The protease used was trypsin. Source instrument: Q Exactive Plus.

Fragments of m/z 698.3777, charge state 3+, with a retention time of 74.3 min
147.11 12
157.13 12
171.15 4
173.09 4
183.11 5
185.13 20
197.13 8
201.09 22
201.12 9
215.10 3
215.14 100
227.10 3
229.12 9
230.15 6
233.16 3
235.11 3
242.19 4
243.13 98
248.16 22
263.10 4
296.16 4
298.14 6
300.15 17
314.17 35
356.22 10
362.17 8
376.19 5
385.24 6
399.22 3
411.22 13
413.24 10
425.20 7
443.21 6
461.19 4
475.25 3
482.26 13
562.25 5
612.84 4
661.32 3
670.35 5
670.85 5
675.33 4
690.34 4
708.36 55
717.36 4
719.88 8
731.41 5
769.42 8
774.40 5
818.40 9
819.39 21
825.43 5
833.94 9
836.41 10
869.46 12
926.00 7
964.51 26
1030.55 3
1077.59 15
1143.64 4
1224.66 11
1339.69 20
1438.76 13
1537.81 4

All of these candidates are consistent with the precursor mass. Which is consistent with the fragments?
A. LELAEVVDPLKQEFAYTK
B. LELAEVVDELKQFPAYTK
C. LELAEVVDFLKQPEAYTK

The answer is C.

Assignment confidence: firm
Peak annotations:
147.11  y1+
248.16  y2+
411.22  y3+
482.26  y4+
708.36  y6+
836.41  y7+
964.51  y8+
1077.59  y9+
1224.66  y10+
612.84  y10++
1339.69  y11+
670.35  y11++
1438.76  y12+
719.88  y12++
1537.81  y13+
769.42  y13++
833.94  y14++
926.00  y16++
243.13  b2+
356.22  b3+
869.46  b8+
230.15  y2-H2O+
690.34  y6-H2O+
818.40  y7-H2O+
819.39  y7-NH3+
825.43  y14-NH3++
215.14  a2+
157.13  int(LA-CO)
173.09  int(AE-CO)
185.13  int(LA)
201.09  int(AE)
201.12  int(EV-CO)
215.10  int(VD)
227.10  int(PE)
229.12  int(EV)
235.11  int(AY)
242.19  int(LK)
263.10  int(DF)
296.16  int(ELA-H2O)
298.14  int(PEA)
300.15  int(AEV)
314.17  int(ELA)
362.17  int(VDF)
376.19  int(DFL)
399.22  int(AEVV)
413.24  int(LAEV)
443.21  int(ELAE)
475.25  int(VDFL)
562.25  int(PEAYT)
670.85  y11++ isotope